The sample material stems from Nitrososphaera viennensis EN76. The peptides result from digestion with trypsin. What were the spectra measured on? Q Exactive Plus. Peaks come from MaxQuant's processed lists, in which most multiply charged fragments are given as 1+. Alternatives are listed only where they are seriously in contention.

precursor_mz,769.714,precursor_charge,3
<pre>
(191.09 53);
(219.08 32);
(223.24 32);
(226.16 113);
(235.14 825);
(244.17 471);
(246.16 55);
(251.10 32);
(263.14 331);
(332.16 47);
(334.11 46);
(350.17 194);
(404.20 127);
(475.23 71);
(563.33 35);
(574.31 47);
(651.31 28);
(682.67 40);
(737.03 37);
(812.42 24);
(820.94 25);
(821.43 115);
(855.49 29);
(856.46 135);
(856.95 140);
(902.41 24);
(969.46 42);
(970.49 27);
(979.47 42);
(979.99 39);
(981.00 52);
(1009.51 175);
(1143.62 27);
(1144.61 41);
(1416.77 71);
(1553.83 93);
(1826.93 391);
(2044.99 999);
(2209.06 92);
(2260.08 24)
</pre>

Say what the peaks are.
244.17 [y2], 404.20 [y3], 475.23 [y4], 574.31 [y5], 855.49 [y8], 1416.77 [y12], 1553.83 [y13], 820.94 [y14 2+], 856.46 [y15 2+], 1826.93 [y16], 979.47 [y17 2+], 2044.99 [y18], 263.14 [b2], 350.17 [b3], 226.16 [y2-H2O], 812.42 [y14-NH3 2+], 970.49 [y17-H2O 2+], 332.16 [b3-H2O], 235.14 [a2], 191.09 [SM-CO internal], 219.08 [SM internal], 251.10 [YS internal], 334.11 [SMD internal]

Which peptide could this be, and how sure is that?
VYSMDASHYEIRPALVAC(cam)PK [firm]

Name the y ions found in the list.
y2, y3, y4, y5, y8, y12, y13, y14, y15, y16, y17 and y18.

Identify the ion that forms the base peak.
You are looking at y18 at m/z 2044.99, which corresponds to the last 18 residues (SMDASHYEIRPALVACPK), charge 1+.

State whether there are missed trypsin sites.
Missed sites: 0.

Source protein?
D-lactate dehydrogenase (cytochrome) (NVIE_003810, A0A060HG47), residues 23 to 42.